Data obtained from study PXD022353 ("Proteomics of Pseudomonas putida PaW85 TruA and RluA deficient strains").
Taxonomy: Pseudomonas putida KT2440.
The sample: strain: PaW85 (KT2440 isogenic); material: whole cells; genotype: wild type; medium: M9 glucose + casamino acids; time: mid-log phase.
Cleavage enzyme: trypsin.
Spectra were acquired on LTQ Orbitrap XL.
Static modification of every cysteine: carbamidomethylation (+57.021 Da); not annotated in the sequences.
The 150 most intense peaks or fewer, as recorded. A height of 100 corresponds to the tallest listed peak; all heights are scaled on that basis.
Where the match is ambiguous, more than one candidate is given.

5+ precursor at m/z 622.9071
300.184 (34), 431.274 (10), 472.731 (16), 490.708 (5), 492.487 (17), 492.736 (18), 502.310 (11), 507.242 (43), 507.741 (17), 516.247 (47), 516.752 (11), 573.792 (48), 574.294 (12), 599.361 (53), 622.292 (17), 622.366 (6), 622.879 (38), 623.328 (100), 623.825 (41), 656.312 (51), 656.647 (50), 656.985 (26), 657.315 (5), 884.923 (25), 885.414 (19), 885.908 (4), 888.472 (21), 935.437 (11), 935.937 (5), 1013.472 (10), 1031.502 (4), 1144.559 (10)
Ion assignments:
431.274 y4
502.310 y5 +A
599.361 y6 +P
300.184 y6^2
888.472 y9 +SMA
884.923 y17^2
935.437 y18^2 +T
656.312 y19^3 +P
472.731 b9^2
1031.502 b10 +S
516.247 b10^2
1144.559 b11 +L
1013.472 b10-18
507.242 b10-18^2
507.741 b10-18^2 iso1
516.752 b10^2 iso1
656.647 y19^3 iso1
656.985 y19^3 iso2
657.315 y19^3 iso3
935.937 y18^2 iso1
Proposed peptide: ALSHPHSVDSLPTSANQEDHVSMAPAAGKR
Assignment confidence: 0.90
Next best: -
Modifications: none | Calculated monoisotopic mass: 3109.4999 Da | Intensity explained: 59% | Protein's organism: Pseudomonas putida | Observed mass: 3109.499 Da